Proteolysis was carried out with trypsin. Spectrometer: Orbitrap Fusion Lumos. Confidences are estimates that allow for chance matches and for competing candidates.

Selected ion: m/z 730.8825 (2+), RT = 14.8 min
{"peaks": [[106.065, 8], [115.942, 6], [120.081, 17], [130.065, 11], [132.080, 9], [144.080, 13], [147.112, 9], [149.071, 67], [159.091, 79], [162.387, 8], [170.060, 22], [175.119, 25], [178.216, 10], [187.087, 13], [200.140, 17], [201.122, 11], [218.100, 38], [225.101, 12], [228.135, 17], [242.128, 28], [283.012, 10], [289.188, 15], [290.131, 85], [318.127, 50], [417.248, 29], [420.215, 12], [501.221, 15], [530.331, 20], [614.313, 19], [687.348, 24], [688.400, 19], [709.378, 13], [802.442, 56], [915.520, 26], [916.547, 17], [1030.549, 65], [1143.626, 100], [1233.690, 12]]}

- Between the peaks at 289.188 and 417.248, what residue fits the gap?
  The residue matching the gap of 128.060 is glutamine (Q), residue mass 128.059.

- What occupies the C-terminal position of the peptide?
  K = lysine.

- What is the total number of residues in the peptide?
  The peptide has 13 residues.

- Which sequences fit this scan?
  1. WMLDLNSAIQAAK, probability 0.99

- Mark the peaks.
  [(147.112, "y1"), (289.188, "y3"), (417.248, "y4"), (530.331, "y5"), (688.400, "y7"), (802.442, "y8"), (915.520, "y9"), (1030.549, "y10"), (1143.626, "y11"), (318.127, "b2"), (200.140, "y2-H2O"), (201.122, "y2-NH3"), (290.131, "a2"), (228.135, "internal-LN"), (159.091, "Imm-W")]

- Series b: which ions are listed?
  b2.